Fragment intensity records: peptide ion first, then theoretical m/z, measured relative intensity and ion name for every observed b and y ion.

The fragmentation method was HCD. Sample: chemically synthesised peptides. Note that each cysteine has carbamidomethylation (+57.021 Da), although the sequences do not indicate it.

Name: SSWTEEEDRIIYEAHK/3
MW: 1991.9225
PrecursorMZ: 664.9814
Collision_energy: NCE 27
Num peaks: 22
147.113 30 y1
175.071 140 b2
284.172 50 y2
355.209 50 y3
361.151 40 b3
462.198 40 b4
484.251 20 y4
515.296 30 y8++
560.731 20 b9++
572.809 50 y9++
637.330 70 y10++
647.315 140 y5
701.852 180 y11++
760.399 30 y6
766.373 450 y12++
816.897 999 y13++
819.868 10 b13++
873.483 10 y7
909.936 460 y14++
953.453 50 y15++
1120.454 20 b9
1233.538 20 b10

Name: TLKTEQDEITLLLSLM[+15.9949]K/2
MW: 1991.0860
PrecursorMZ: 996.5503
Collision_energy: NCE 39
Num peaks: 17
147.113 470 y1
215.139 539 b2
294.148 999 y2
343.234 599 b3
407.232 280 y3
444.282 340 b4
494.264 509 y4
580.296 140 b10++
607.348 230 y5
701.383 110 b6
720.432 100 y6
816.410 230 b7
934.564 70 y8
945.452 280 b8
1058.536 260 b9
1159.584 140 b10
1272.668 80 b11

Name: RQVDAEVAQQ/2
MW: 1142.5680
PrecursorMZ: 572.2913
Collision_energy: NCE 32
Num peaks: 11
147.076 450 y1
275.135 110 y2
346.172 40 y3
350.175 20 b6++
399.709 50 b7++
499.262 200 b4
570.299 90 b5
699.342 999 b6
798.410 679 b7
869.448 589 b8
997.506 470 b9

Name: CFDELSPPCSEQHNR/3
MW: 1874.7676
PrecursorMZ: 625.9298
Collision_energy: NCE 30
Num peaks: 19
175.119 30 y1
289.162 30 y2
308.106 80 b2
423.133 100 b3
426.221 30 y3
465.696 10 y7++
514.222 160 y8++
552.176 50 b4
562.749 999 y9++
606.265 200 y10++
662.807 10 y11++
683.322 10 y5
752.292 10 b6
770.354 70 y6
784.842 90 y13++
930.385 50 y7
1027.437 210 y8
1124.490 130 y9
1211.522 30 y10

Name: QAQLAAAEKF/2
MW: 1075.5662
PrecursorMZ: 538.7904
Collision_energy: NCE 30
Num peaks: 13
166.086 856 y1
200.103 300 b2
294.181 528 y2
328.162 257 b3
456.251 214 b9++
494.261 514 y4
512.283 86 b5
565.298 785 y5
583.320 100 b6
636.335 999 y6
749.419 457 y7
877.478 285 y8
948.515 143 y9

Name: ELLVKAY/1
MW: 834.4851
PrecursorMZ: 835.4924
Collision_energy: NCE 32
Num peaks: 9
243.134 799 b2
253.118 30 y2
356.218 999 b3
381.213 589 y3
455.286 190 b4
480.282 160 y4
583.381 30 b5
593.366 50 y5
654.419 390 b6

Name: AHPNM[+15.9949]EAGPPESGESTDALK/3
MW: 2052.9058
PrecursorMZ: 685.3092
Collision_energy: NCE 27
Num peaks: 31
147.113 60 y1
209.103 130 b2
260.197 30 y2
284.121 30 b5++
331.234 40 y3
348.642 100 b6++
384.161 50 b7++
412.671 130 b8++
446.261 20 y4
461.198 200 b9++
509.724 40 b10++
547.309 20 y5
567.270 140 y11++
574.245 50 b11++
615.796 989 y12++
617.761 20 b12++
634.341 130 y6
644.307 100 y13++
696.277 90 b6
763.383 60 y7
767.314 210 b7
820.405 270 y8
824.336 999 b8
907.437 380 y9
921.388 40 b9
923.412 50 y18++
1036.479 150 y10
1133.532 779 y11
1147.484 40 b11
1230.585 60 y12
1287.606 60 y13